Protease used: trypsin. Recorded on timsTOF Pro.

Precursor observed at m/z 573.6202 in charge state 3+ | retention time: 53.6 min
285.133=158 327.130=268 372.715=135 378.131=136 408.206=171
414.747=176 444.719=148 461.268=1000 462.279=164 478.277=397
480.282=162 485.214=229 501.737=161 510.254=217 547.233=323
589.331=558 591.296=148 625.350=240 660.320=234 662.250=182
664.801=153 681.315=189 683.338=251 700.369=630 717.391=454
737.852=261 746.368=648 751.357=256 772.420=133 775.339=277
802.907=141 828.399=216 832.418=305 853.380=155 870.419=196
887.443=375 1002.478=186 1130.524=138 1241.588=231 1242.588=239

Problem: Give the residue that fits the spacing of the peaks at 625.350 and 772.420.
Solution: It works out to 147.070, which fits phenylalanine (F) (residue mass 147.068).

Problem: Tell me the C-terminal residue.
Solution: Lysine (K).

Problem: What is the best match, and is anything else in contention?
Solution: NLIHFFDDQQSVQK
Reliability: secure

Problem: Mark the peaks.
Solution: [(285.133, "internal HF"), (378.131, "internal FDD"), (408.206, "y7-NH3++"), (461.268, "y4"), (478.277, "b4"), (501.737, "b8++"), (547.233, "internal HFFD"), (589.331, "y5"), (625.350, "b5"), (664.801, "b11-NH3++"), (681.315, "y11-NH3++"), (700.369, "y6-NH3"), (717.391, "y6"), (737.852, "y12-NH3++"), (746.368, "y12++"), (772.420, "b6"), (802.907, "y13++"), (832.418, "y7"), (870.419, "b7-NH3"), (887.443, "b7"), (1002.478, "b8"), (1130.524, "b9"), (1241.588, "y10"), (1242.588, "y10 isotope")]

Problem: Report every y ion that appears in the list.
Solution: y4, y5, y6, y7, y10, y12 and y13.